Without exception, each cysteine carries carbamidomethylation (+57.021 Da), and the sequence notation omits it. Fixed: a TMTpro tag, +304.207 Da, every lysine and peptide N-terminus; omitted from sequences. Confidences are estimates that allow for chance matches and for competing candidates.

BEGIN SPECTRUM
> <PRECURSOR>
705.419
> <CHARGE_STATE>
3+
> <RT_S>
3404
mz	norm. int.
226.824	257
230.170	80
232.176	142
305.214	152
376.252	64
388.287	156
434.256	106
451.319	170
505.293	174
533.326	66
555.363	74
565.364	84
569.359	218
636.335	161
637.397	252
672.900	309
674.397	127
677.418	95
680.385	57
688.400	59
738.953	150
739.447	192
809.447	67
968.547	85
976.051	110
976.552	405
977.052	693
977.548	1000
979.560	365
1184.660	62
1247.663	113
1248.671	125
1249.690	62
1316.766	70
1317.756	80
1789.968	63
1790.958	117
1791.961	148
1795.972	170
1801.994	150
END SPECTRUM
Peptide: EVTAKPAGDWK 99%
Mods: only the fixed ones | Intensity explained: 29% | Backbone bonds with an ion: 6 of 10 | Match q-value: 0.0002 | Measured neutral mass: 2113.235 Da
Labelled peaks:
305.21 → whole tag
434.26 → b1
451.32 → y1
533.33 → b2
569.36 → b5^2+
637.40 → y2
809.45 → y4
977.55 → y6

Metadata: Digestion was done with trypsin. Instrument | Orbitrap Fusion Lumos.